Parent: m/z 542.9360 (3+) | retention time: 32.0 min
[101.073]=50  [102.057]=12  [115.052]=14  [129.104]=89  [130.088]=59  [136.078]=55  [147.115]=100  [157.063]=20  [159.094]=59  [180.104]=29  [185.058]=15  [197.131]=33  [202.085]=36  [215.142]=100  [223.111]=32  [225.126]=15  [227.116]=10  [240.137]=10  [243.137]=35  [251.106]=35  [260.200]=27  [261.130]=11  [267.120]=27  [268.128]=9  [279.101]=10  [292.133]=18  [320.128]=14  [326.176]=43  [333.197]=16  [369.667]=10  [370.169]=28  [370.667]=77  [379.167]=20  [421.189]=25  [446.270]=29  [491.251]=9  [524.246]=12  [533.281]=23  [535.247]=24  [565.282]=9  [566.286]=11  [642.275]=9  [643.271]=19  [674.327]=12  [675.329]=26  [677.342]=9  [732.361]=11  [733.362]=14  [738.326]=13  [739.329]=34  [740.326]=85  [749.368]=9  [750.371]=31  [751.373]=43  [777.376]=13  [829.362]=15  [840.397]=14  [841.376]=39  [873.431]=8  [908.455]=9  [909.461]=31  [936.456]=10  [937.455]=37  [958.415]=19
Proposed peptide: LM[Oxidation]QAADYDVEKAEK [0.60]
Fragment matches:
* 130.088 = y1-NH3
* 136.078 = Y immonium
* 147.115 = y1
* 261.130 = b2
* 491.251 = y8(2+)

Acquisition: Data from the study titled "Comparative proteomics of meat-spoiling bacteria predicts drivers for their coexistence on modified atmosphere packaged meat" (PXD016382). Recorded for this sample: material: bacterial cells; medium: meat simulation medium; time: exponential growth phase. Digested with trypsin. MS instrument: Q Exactive HF-X | fragmentation: HCD.